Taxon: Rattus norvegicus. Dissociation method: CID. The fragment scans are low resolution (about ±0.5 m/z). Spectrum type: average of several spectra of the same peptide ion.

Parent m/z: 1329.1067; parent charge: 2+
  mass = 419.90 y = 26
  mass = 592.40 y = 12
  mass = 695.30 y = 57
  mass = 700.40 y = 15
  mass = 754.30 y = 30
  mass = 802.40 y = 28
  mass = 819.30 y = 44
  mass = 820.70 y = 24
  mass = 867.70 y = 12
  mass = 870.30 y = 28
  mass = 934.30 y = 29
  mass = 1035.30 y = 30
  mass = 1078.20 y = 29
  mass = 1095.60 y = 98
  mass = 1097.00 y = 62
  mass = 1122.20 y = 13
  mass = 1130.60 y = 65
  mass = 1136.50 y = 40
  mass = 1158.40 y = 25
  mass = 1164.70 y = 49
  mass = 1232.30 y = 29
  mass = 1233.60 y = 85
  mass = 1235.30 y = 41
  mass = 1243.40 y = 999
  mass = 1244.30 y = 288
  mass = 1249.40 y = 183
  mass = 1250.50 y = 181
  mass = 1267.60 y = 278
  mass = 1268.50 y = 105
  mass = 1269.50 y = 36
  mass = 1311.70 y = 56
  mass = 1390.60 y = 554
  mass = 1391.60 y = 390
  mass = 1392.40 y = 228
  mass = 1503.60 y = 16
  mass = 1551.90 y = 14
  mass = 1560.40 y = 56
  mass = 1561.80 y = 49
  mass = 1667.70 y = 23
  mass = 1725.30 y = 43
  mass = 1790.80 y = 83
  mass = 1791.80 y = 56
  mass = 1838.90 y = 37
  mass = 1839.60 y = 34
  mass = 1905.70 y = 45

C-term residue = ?
Lysine, i.e. K.

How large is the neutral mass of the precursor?
Subtract 1.00728 from the m/z and multiply the result by 2: 2656.199 Da.

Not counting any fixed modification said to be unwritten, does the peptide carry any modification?
No, nothing to report.

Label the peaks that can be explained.
- y6, 592.40
- y8 +QV, 819.30
- y9 +D, 934.30
- y10 +T, 1035.30
- y11 +E, 1164.70
- y13 +PE, 1390.60
- y14 +I, 1503.60
- y17 +TEG, 1790.80
- y18 +D, 1905.70
- y22^2+, 1130.60
- y25^2+ +PGA, 1243.40
- b14, 1267.60
- b19, 1838.90
- y8-NH3, 802.40
- b13-H2O, 1136.50
- b14-H2O, 1249.40
- b14-H2O iso1, 1250.50
- b14 iso1, 1268.50
- y13 iso1, 1391.60
- y17 iso1, 1791.80

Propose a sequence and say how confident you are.
ATPGAPVSADTEGIPEETDQVGDADSK
Estimated confidence: 99%
Not ruled out: nothing close